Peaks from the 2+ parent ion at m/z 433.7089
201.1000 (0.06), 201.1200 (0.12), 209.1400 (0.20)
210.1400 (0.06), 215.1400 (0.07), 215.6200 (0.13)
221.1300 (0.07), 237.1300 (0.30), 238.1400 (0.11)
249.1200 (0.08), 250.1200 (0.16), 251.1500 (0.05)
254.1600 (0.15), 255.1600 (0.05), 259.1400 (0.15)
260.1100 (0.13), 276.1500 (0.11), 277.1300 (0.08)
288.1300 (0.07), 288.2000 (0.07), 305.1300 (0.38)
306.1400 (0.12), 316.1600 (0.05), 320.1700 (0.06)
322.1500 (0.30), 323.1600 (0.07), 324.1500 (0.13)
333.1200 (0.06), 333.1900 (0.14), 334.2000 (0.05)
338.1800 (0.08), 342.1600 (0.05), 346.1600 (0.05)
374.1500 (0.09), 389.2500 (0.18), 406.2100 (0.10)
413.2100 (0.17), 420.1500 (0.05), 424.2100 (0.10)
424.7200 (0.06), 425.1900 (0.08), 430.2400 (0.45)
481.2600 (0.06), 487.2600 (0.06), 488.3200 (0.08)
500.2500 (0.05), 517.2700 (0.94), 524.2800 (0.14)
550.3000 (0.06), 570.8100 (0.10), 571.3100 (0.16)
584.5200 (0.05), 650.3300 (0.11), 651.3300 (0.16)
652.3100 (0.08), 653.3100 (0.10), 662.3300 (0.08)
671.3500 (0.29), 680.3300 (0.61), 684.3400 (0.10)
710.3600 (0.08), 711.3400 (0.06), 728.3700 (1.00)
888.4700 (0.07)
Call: WYSPGTR (0.90)
Formula: C40H55N11O11; Calculated mass: 865.4083 Da; Precursor mass error: -5.8 ppm; Bond coverage: 4 of 6; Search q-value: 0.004; Protein: Thiosulfate sulfurtransferase (Tst, P24329); Location: 36-42; Neutral mass: 865.403 Da; Cleavage: one end was not made by the enzyme; Order not fixed by the main ion series: G5-R7
Interpreted peaks:
mz,ion
215.6200,y4^2
259.1400,y5^2
316.1600,y3-NH3
322.1500,a2
333.1900,y3
413.2100,y4-NH3
425.1900,parent-NH3^2
430.2400,y4
500.2500,y5-NH3
517.2700,y5
662.3300,y6-H2O
680.3300,y6

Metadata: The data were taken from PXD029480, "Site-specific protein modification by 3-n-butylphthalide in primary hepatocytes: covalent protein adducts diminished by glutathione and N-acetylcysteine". Species of origin: Rattus norvegicus. Protein cleavage by trypsin. Measurements were performed with Q Exactive HF-X as the instrument.